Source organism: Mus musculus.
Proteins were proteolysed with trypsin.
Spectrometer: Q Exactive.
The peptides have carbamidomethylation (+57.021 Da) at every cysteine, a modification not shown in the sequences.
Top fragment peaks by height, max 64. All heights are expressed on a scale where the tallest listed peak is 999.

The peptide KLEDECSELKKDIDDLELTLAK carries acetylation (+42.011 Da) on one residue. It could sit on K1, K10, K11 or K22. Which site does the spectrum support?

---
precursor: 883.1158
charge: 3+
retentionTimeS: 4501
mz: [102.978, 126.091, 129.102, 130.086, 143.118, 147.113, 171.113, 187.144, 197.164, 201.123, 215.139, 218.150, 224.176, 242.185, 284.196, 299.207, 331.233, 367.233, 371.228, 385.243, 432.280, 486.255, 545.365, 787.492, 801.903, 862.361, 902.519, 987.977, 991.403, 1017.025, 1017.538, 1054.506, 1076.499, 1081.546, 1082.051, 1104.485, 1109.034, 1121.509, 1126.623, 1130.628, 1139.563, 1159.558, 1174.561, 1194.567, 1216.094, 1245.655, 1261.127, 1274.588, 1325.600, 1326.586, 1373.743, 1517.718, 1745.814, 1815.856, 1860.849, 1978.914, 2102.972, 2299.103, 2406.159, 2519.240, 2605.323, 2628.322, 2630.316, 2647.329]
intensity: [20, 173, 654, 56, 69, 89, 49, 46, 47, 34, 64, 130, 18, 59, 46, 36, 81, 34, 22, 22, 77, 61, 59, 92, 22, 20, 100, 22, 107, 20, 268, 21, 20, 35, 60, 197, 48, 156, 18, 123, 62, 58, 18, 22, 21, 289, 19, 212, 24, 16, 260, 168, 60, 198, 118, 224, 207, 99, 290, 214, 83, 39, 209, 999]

Take b10+ at 1274.588 and y12+ at 1373.743: this evidence fits K10 and not K11. Putting the modification on K10 matches b9+ at 1104.485, y20+ at 2406.159 and y21+ at 2519.240; putting it on K1 does not. Evidence: y9+ at 1017.538, y11+ at 1245.655 and y12+ at 1373.743. Fits K10. Does not fit K22. K10 carries the modification: KLEDECSELK[Acetyl]KDIDDLELTLAK.

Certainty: probable
Interpreted peaks: 147.113 is y1+ +K | 218.150 is y2+ +A | 331.233 is y3+ +L | 432.280 is y4+ +T | 545.365 is y5+ +L | 787.492 is y7+ +LE | 902.519 is y8+ +D | 1017.538 is y9+ +D | 1130.628 is y10+ +I | 1245.655 is y11+ +D | 1373.743 is y12+ +K | 1017.025 is y17++ | 1081.546 is y18++ +E | 2406.159 is y20+ +ED | 2519.240 is y21+ +L | 242.185 is b2+ +KL | 371.228 is b3+ +E | 486.255 is b4+ +D | 862.361 is b7+ +ECS | 991.403 is b8+ +E | 1104.485 is b9+ +L | 1274.588 is b10+ +K[Acetyl] | 1517.718 is b12+ +KD | 1745.814 is b14+ +ID | 1860.849 is b15+ +D | 2102.972 is b17+ +LE | 129.102 is y1-H2O+ | 130.086 is y1-NH3+ | 201.123 is y2-NH3+ | 385.243 is y7-H2O++ | 1194.567 is y20-H2O++ | 224.176 is b2-H2O+ | 2299.103 is b19-H2O+ | 2647.329 is precursor+ | 187.144 is internal LT-CO | 215.139 is internal LT | 284.196 is internal LK[Acetyl] | 299.207 is internal K[Acetyl]K | 126.091 is imm K(ac)-NH3 | 143.118 is imm K(ac) | 1082.051 is y18++ isotope